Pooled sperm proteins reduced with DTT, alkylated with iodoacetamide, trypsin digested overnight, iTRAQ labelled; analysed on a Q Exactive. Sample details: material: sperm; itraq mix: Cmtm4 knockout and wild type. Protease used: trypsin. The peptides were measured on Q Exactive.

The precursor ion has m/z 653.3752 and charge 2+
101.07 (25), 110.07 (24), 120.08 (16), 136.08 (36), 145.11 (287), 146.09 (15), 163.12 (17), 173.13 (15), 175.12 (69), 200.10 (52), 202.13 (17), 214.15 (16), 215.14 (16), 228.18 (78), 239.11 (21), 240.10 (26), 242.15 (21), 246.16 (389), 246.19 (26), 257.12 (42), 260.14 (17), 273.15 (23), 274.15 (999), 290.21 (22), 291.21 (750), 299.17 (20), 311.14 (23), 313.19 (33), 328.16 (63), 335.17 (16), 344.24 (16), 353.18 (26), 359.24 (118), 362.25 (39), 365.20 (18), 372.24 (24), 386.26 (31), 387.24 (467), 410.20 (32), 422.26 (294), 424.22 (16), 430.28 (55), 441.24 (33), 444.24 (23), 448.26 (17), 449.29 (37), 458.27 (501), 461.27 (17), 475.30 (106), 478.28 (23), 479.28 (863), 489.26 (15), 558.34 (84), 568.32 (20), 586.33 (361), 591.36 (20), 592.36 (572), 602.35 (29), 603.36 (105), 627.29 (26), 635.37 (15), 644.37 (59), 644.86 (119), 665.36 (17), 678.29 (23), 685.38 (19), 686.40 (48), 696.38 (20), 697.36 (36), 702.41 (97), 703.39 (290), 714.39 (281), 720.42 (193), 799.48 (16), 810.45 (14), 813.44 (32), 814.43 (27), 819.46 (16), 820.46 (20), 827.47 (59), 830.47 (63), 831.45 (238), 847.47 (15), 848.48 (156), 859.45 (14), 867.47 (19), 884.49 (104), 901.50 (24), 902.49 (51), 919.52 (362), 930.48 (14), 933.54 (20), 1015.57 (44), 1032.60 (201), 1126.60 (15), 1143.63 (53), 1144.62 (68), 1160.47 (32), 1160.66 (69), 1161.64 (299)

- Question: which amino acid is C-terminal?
  It is lysine (K).

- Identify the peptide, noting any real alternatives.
  [iTRAQ4plex]-EIAQQLGMK[iTRAQ4plex]
Estimated confidence: 99%

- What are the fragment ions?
  101.07 immonium Q
145.11 whole tag
200.10 internal AQ
214.15 internal QL-CO
242.15 internal QL
246.16 a1
257.12 internal QQ
274.15 b1
291.21 y1
299.17 internal QLG
313.19 internal IAQ
328.16 internal AQQ
359.24 a2
387.24 b2
422.26 y2
430.28 a3
441.24 internal IAQQ
458.27 b3
461.27 y3-H2O
479.28 y3
558.34 a4
568.32 b4-H2O
586.33 b4
592.36 y4
644.37 precursor-H2O(2+)
644.86 precursor-NH3(2+)
686.40 a5
696.38 b5-H2O
697.36 b5-NH3
703.39 y5-NH3
714.39 b5
720.42 y5
799.48 a6
810.45 b6-NH3
827.47 b6
831.45 y6-NH3
848.48 y6
867.47 b7-NH3
884.49 b7
902.49 y7-NH3
919.52 y7
1015.57 y8-NH3
1032.60 y8

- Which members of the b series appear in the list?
  b1, b2, b3, b4, b5, b6 and b7.

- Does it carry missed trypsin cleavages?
  None present.

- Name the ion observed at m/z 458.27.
  m/z 458.27 is b3: the first 3 residues (EIA), charge 1+.